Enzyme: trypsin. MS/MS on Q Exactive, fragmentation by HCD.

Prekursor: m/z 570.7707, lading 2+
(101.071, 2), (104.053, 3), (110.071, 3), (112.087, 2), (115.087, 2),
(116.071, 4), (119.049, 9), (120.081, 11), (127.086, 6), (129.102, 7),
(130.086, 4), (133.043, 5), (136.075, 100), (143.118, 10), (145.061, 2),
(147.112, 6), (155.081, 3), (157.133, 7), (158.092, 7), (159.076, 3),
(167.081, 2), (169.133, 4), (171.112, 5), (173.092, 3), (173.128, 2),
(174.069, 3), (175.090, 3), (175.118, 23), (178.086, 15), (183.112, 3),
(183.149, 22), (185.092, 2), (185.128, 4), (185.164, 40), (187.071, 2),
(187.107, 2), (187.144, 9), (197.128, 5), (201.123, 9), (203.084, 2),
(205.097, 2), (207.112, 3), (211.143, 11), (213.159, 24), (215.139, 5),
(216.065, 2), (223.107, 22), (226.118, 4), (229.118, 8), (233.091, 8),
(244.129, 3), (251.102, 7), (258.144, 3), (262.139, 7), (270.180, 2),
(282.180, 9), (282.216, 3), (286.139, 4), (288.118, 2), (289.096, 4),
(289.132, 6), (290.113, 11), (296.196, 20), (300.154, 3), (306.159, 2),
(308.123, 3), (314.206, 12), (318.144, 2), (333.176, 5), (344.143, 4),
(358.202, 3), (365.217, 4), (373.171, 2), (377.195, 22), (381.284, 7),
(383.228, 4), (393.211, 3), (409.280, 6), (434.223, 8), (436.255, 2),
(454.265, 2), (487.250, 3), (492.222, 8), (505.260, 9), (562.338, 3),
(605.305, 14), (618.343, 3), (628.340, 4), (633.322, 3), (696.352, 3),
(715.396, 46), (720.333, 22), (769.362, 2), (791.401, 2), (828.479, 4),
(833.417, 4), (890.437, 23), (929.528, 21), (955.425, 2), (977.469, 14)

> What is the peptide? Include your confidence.
YSGLDLDAMR - 99%

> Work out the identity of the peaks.
m/z 104.053: Imm-M
m/z 112.087: Imm-R-NH3
m/z 136.075: Imm-Y
m/z 158.092: y_1-NH3
m/z 175.118: y_1
m/z 223.107: a_2
m/z 233.091: b_2-H2O
m/z 251.102: b_2
m/z 258.144: int. SGL
m/z 286.139: int. GLD
m/z 289.132: y_2-NH3
m/z 290.113: b_3-H2O
m/z 300.154: int. LDA
m/z 306.159: y_2
m/z 308.123: b_3
m/z 344.143: int. DLD
m/z 373.171: int. SGLD
m/z 377.195: y_3
m/z 492.222: y_4
m/z 605.305: y_5
m/z 720.333: y_6
m/z 833.417: y_7
m/z 890.437: y_8
m/z 977.469: y_9
Likely interfering peptide: VLTIPIATADK, charge 2, m/z 571.35; its peaks: y_1 147.112, b_2 213.159, y_2 262.139, b_3 314.206, y_3 333.176, y_4 434.223, y_5 505.260, y_6 618.343, y_7 715.396, y_8 828.479, y_9 929.528